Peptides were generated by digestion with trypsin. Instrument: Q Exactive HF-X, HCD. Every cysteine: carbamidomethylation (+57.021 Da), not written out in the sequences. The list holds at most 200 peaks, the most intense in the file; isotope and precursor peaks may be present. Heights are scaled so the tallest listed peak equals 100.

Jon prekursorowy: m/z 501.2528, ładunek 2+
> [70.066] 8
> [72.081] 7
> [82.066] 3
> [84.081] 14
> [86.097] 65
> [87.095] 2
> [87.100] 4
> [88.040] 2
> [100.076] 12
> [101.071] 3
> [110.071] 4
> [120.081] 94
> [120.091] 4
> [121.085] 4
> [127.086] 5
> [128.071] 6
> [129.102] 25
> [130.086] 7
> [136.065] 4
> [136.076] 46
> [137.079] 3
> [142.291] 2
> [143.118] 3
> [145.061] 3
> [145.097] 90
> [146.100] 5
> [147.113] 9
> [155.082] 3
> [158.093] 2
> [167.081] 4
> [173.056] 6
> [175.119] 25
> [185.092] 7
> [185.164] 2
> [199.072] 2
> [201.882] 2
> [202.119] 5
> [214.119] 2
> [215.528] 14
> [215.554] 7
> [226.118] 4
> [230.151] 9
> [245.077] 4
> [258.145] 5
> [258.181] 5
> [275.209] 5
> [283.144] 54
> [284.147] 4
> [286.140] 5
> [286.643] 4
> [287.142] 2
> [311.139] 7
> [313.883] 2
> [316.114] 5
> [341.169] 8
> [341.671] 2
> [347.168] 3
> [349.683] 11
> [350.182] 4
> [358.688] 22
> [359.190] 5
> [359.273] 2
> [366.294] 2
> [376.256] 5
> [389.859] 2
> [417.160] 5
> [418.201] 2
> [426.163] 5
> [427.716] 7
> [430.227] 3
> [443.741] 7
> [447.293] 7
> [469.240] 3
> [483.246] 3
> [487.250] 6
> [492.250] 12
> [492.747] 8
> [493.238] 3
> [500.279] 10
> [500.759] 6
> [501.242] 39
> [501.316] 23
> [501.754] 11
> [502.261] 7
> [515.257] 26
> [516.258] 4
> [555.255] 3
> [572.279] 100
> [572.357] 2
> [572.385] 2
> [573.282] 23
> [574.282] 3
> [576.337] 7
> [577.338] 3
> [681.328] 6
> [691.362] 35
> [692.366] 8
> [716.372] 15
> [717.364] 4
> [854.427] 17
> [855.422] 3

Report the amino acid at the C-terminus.
Lysine, i.e. K.

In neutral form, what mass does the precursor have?
1000.491 Da = 2 × (m/z − 1.00728).

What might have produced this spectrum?
FYDEATKK, very high

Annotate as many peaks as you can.
84.081 → imm. K-17
88.040 → imm. D
120.081 → imm. F
121.085 → imm. F+i
129.102 → y1-18
130.086 → y1-17
136.076 → imm. Y
137.079 → imm. Y+i
147.113 → y1
258.181 → y2-17
275.209 → y2
283.144 → a2
284.147 → a2+i
311.139 → b2
316.114 → DEA internal
376.256 → y3
417.160 → DEAT internal
426.163 → b3
427.716 → y7(2+)
430.227 → EATK internal
447.293 → y4
492.250 → p-18(2+)
492.747 → p-18(2+)+i
576.337 → y5
577.338 → y5+i
691.362 → y6
692.366 → y6+i
854.427 → y7

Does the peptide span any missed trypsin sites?
1 (after K7).

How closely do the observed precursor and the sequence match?
The theoretical m/z is 501.2506, which gives an error of +4.5 ppm.